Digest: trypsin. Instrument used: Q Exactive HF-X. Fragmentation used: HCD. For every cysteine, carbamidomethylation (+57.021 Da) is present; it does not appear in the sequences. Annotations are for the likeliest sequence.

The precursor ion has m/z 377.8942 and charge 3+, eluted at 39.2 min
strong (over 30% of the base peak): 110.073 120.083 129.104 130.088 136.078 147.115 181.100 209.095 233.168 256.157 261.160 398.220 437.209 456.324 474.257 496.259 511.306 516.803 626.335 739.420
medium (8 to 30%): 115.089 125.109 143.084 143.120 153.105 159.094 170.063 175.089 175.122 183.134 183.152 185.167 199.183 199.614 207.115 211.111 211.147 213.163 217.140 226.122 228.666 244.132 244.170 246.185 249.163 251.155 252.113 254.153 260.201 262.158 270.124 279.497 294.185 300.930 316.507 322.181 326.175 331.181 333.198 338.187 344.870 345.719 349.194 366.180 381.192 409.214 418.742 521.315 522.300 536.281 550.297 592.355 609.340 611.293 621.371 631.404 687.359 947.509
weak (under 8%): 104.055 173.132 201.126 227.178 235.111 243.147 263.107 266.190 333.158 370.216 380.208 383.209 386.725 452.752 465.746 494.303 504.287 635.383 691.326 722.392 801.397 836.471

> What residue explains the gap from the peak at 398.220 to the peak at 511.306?
gap=113.086; residue=leucine or isoleucine (L/I); residue mass=113.084

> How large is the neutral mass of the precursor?
A neutral mass of 1130.661 Da follows from (m/z − 1.00728) × 3.

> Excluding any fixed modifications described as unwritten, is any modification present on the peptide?
Yes, report dehydration on T3.

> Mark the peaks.
Imm-H at 110.073; y1-H2O at 129.104; y1-NH3 at 130.088; y1 at 147.115; a2 at 185.167; y3²⁺ at 199.614; b2 at 213.163; y2-H2O at 243.147; y2-NH3 at 244.132; y4²⁺ at 256.157; y2 at 261.160; y7³⁺ at 279.497; internal LT(-18.01)P at 294.185; internal PLD at 326.175; y9³⁺ at 344.870; internal DIH at 366.180; y6²⁺ at 370.216; y3-H2O at 380.208; y3-NH3 at 381.192; y3 at 398.220; internal T(-18.01)PLD at 409.214; y7²⁺ at 418.742; y4 at 511.306; y9²⁺ at 516.803; b6 at 621.371; y5 at 626.335; y6-NH3 at 722.392; y6 at 739.420; y7 at 836.471

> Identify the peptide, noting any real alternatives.
VLT(-18.01)PLDIHNK (fairly high, 90%)